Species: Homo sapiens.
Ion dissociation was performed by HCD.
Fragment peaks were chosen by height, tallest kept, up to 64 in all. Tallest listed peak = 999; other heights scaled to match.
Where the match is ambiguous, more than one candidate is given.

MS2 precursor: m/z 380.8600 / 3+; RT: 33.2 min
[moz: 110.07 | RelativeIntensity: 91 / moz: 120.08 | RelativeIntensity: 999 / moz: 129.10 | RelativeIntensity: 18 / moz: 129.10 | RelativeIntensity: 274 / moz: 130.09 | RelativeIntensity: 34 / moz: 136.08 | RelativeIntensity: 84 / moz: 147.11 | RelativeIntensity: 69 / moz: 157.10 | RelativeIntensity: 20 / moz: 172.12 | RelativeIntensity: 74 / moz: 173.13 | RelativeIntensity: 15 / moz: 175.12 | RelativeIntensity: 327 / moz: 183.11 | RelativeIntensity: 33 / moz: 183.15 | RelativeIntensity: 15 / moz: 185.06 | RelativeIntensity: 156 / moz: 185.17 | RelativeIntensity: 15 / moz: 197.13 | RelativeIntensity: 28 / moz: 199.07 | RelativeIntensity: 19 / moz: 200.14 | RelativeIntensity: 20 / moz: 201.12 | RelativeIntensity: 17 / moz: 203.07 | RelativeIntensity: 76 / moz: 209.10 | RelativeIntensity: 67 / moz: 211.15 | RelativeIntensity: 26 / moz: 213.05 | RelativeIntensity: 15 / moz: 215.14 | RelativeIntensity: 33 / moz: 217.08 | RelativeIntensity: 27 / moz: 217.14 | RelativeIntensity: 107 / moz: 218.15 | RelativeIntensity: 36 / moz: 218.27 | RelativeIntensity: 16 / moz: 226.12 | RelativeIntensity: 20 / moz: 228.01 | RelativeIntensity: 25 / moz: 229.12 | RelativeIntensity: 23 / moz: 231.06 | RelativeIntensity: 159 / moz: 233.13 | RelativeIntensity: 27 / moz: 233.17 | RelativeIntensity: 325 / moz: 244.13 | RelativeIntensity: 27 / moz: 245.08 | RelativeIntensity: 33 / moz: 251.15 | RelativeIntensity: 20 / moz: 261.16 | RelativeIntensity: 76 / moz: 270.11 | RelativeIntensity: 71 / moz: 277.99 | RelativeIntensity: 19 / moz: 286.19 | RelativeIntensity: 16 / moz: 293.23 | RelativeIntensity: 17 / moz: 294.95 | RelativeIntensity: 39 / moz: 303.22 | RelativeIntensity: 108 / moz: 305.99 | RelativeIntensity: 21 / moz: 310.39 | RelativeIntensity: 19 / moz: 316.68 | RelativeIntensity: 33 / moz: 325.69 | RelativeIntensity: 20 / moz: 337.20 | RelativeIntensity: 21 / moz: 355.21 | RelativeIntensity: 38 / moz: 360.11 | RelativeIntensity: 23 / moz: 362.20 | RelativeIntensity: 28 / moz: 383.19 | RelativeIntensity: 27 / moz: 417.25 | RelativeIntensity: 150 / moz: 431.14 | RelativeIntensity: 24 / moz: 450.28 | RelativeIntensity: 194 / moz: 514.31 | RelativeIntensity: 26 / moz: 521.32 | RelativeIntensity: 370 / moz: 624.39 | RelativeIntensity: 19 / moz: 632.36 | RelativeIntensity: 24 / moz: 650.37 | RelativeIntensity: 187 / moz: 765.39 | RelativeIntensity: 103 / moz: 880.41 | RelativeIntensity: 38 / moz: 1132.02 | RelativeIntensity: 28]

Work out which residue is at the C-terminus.
R (arginine).

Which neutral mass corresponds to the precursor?
Take the m/z, subtract 1.00728, multiply what remains by 3, and you get 1139.558 Da.

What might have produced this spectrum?
FIDDEAFKR
Probability correct: 90%

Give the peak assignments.
120.08 → immonium F
521.32 → y4
175.12 → y1
233.17 → a2
450.28 → y3
650.37 → y5
231.06 → int. DD
303.22 → y2
765.39 → y6
203.07 → int. DD-28
261.16 → b2
880.41 → y7
316.68 → y5-18^2
245.08 → int. DE
217.08 → int. DE-28
383.19 → y6^2
431.14 → int. DDEA
632.36 → y5-18
360.11 → int. DDE
229.12 → int. ID
325.69 → y5^2
201.12 → int. ID-28
286.19 → y2-17

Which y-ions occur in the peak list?
y1, y2, y3, y4, y5, y6 and y7.

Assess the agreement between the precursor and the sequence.
Error in ppm: -2.6 (calculated m/z 380.8610).